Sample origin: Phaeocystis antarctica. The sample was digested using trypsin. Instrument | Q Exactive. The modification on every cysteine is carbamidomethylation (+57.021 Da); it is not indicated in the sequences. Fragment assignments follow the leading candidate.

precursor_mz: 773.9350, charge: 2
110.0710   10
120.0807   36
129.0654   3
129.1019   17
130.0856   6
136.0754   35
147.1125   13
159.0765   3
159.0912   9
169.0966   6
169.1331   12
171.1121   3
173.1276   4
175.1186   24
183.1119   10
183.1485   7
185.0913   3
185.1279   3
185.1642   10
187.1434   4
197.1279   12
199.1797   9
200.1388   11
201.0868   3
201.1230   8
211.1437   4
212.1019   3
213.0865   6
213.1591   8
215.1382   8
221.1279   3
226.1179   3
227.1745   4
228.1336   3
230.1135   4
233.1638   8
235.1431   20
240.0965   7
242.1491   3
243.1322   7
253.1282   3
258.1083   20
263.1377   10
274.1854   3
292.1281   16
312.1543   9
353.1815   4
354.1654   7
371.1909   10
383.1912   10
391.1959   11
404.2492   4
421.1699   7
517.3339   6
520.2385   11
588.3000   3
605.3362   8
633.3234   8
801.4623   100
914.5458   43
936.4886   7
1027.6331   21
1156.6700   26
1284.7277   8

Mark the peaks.
175.1186 y1 | 274.1854 y2 | 605.3362 y5 | 801.4623 y7 | 914.5458 y8 | 1027.6331 y9 | 1156.6700 y10 | 1284.7277 y11 | 263.1377 b2 | 391.1959 b3 | 520.2385 b4 | 633.3234 b5 | 235.1431 a2 | 169.1331 internal PV-CO | 183.1485 internal IP-CO | 185.1642 internal LV-CO | 197.1279 internal PV | 199.1797 internal II-CO | 211.1437 internal IP | 213.1591 internal LV | 215.1382 internal EI-CO | 227.1745 internal II | 230.1135 internal QE-CO | 240.0965 internal QE-H2O | 243.1322 internal EI | 258.1083 internal QE | 292.1281 internal YQ | 353.1815 internal QEI-H2O | 371.1909 internal QEI | 421.1699 internal YQE | 136.0754 imm(Y)

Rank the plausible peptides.
VYQEIIPVSMLVR [firm]

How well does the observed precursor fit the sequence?
m/z calculated: 773.9367. Resulting error: -2.2 ppm.

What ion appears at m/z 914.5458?
The signal at m/z 914.5458 corresponds to y8, namely the last 8 residues (IPVSMLVR), charge 1+.